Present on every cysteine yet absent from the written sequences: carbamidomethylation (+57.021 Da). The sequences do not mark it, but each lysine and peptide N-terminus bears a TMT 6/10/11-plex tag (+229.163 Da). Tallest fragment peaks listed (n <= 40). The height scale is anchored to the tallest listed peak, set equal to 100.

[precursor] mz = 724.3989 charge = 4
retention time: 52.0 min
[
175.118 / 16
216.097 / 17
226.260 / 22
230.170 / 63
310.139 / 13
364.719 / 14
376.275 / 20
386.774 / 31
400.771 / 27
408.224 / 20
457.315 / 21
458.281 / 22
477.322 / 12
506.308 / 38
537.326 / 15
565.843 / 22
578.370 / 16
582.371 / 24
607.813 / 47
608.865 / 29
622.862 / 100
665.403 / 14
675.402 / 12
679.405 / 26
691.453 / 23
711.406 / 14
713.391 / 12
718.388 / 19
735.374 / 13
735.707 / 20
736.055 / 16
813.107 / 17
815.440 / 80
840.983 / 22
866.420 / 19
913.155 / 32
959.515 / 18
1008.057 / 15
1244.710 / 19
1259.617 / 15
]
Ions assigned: y_1 +K at 376.275, y_2 +T at 477.322, y_3 +T at 578.370, y_4 +L at 691.453, y_6++ +KD at 582.371, y_8++ +AD at 675.402, y_11++ +MSL at 840.983, y_18+++ at 813.107, b_2 +LD at 458.281, b_5++ +GGR at 364.719, b_9++ at 607.813, b_14++ at 866.420, b_16+++ +KD at 735.374, b_5-NH3 at 711.406, whole tag at 230.170, b_16+++ isotope at 735.707
Interpretation: LDGGRLEEDMSLADKDLTTK
Confidence: probable, 90%
Modified residues: only the fixed ones | Elemental formula: C115[13C]12H215N28[15N]3O42S | Monoisotopic mass: 2893.5675 Da | Precursor mass error: -0.4 ppm | Share of listed intensity explained: 36% | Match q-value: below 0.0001 | Protein match: Protein AHNAK2 (AHNAK2, Q8IVF2) | Residues: 1470-1489 | Protein's organism: Homo sapiens | Stretches of unproven order: L1-D2, G3-R5, L6-D9, M10-L12, A13-D14, K15-D16

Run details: The sample originates from Homo sapiens. Conditions of this sample: strain: SaOS-2; material: osteosarcoma cells; tmt mix: MST4 overexpression and empty vector control, three replicates each. The peptides result from digestion with trypsin. Instrument and fragmentation method: Orbitrap Fusion, HCD.